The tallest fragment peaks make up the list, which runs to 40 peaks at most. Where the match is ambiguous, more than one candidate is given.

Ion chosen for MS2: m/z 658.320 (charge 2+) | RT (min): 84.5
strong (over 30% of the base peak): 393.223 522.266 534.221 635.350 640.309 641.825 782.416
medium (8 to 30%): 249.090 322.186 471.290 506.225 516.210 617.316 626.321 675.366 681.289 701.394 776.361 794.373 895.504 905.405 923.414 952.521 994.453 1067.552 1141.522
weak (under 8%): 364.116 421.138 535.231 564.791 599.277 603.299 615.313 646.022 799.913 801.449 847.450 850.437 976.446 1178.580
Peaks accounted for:
- 322.186: y2
- 393.223: y3
- 522.266: y4
- 635.350: y5
- 782.416: y6
- 895.504: y7
- 952.521: y8
- 1067.552: y9
- 249.090: b2
- 364.116: b3
- 421.138: b4
- 534.221: b5
- 681.289: b6
- 794.373: b7
- 923.414: b8
- 994.453: b9
- 1141.522: b10
- 516.210: b5-18
- 776.361: b7-18
- 905.405: b8-18
- 976.446: b9-18
- 506.225: a5
- 626.321: parent-64^2
Peptide: M(ox)TDGLFLEAFR [0.99]
Modifications: oxidation on M1
Monoisotopic mass: 1314.6278 Da
Explained intensity: 73%
Backbone bonds with an ion: 9 of 10
Observed mass: 1314.625 Da
Stretches of unproven order: M1-T2

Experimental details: Proteins were subjected to digestion with trypsin. The measurements used LTQ Orbitrap Velos as the mass spectrometer and CID for fragmentation.